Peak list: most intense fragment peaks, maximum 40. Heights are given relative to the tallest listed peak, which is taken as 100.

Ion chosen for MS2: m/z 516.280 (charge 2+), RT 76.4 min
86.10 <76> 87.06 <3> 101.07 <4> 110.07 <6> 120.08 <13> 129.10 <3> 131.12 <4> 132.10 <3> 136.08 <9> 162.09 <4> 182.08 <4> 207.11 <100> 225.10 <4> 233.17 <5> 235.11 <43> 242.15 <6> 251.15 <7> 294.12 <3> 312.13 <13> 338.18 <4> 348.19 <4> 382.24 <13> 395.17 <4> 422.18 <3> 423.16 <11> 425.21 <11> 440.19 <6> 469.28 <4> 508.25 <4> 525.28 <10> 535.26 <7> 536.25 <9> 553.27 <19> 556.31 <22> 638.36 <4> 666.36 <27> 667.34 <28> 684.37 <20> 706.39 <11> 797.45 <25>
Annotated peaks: y1+ +I at 132.10 | y3+ +HL at 382.24 | y4+ +S at 469.28 | y5+ +S at 556.31 | y6+ +Q at 684.37 | y7+ +I at 797.45 | b2+ +SF at 235.11 | b3+ +I at 348.19 | y6-H2O+ at 666.36 | y6-NH3+ at 667.34 | a2+ at 207.11 | int(SH) at 225.10 | int(IQ) at 242.15 | int(HL) at 251.15 | int(SSH-H2O) at 294.12 | int(SSH) at 312.13 | int(SHL) at 338.18 | int(SSHL) at 425.21 | int(QSSH) at 440.19 | Imm-L/I at 86.10 | Imm-Q at 101.07 | Imm-H at 110.07 | Imm-F at 120.08
Candidate peptides:
* SFIQSSHLI	very high, 99%
Formula: C47H74N12O14
Theoretical neutral mass: 1030.5447 Da
Taxon: Homo sapiens

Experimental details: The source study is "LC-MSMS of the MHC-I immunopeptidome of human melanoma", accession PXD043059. The biological material was derived from Homo sapiens. The sample: extract: MHC class I immunoprecipitated peptides. The peptides were not produced by a protease digestion step. Acquisition instrument: orbitrap.